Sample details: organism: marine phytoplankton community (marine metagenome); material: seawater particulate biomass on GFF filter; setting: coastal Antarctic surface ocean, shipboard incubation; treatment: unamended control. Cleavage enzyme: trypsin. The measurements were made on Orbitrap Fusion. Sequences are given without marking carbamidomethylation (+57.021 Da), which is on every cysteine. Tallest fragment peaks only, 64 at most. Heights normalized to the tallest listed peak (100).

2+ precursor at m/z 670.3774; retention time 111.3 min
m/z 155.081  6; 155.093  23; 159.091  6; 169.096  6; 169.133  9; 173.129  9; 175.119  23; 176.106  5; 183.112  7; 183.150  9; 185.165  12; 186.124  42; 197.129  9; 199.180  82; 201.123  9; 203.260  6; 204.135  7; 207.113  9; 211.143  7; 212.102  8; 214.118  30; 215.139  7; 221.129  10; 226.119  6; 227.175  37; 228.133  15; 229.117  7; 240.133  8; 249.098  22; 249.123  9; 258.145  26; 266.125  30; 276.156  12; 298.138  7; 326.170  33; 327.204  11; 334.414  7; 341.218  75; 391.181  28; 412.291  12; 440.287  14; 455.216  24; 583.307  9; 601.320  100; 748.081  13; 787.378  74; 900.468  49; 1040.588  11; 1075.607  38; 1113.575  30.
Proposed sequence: unknown
Observed mass: 1338.740 Da